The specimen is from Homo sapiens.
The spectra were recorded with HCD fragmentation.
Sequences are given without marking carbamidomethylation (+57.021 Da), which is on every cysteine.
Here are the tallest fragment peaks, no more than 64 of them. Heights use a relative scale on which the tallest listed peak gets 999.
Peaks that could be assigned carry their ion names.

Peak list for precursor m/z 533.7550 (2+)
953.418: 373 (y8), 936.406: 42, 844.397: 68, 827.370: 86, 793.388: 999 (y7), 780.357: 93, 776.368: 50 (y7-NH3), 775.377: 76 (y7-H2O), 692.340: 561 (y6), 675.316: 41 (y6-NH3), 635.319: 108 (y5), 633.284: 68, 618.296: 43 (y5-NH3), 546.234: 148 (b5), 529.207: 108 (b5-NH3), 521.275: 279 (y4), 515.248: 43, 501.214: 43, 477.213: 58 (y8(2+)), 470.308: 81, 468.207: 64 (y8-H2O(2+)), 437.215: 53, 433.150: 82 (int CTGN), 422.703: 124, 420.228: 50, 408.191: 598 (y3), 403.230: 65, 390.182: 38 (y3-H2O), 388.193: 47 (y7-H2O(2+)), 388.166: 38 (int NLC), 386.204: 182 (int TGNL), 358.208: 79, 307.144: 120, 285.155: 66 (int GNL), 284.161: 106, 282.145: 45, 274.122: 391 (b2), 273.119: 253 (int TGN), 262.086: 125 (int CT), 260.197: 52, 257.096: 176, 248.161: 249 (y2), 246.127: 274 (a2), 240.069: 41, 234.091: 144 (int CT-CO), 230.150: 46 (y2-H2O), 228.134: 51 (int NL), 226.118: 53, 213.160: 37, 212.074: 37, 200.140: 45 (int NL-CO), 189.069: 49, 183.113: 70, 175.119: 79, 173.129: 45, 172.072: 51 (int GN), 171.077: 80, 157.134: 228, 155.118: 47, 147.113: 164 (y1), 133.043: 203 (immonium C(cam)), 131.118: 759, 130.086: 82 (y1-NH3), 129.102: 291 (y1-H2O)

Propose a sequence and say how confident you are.
1. LCTGNLCTK, 0.99

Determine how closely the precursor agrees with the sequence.
The computed m/z is 533.7546; the error is therefore +0.7 ppm.